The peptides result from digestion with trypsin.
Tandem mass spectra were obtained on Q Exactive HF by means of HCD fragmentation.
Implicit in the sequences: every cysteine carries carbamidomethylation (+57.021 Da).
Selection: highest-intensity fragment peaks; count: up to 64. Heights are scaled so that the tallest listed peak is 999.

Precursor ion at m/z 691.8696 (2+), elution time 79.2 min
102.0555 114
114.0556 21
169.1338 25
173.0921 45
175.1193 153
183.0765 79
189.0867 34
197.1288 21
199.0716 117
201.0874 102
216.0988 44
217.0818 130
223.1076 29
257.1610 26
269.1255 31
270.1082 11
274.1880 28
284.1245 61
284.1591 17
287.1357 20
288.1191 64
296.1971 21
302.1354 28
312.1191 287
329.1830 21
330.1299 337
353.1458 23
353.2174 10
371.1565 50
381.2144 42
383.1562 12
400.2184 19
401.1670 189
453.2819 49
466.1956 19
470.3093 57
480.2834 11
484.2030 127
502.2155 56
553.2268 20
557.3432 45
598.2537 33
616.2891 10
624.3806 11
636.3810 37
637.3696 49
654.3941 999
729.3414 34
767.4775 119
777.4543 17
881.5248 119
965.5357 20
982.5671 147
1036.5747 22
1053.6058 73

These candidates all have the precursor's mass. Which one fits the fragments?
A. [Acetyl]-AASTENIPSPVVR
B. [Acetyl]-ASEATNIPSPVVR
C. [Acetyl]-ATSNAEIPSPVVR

The answer is B, [Acetyl]-ASEATNIPSPVVR. How many b and y ions does each candidate match? 10 for A, 15 for B and 9 for C.

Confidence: secure, 99%
Ion assignments: 175.1193 = y1; 274.1880 = y2; 470.3093 = y4; 557.3432 = y5; 654.3941 = y6; 767.4775 = y7; 881.5248 = y8; 982.5671 = y9; 1053.6058 = y10; 114.0556 = b1; 201.0874 = b2; 330.1299 = b3; 401.1670 = b4; 502.2155 = b5; 729.3414 = b7; 257.1610 = y2-NH3; 453.2819 = y4-NH3; 636.3810 = y6-H2O; 637.3696 = y6-NH3; 965.5357 = y9-NH3; 1036.5747 = y10-NH3; 183.0765 = b2-H2O; 312.1191 = b3-H2O; 383.1562 = b4-H2O; 484.2030 = b5-H2O; 598.2537 = b6-H2O; 173.0921 = a2; 302.1354 = a3; 169.1338 = int(PV-CO); 189.0867 = int(SE-CO); 197.1288 = int(PV); 199.0716 = int(SE-H2O); 216.0988 = int(TN); 217.0818 = int(SE); 269.1255 = int(ATN-H2O); 270.1082 = int(SEA-H2O); 284.1591 = int(SPV); 287.1357 = int(ATN); 288.1191 = int(SEA); 296.1971 = int(PVV); 329.1830 = int(TNI); 381.2144 = int(PSPV); 400.2184 = int(ATNI); 480.2834 = int(PSPVV); 102.0555 = imm(E)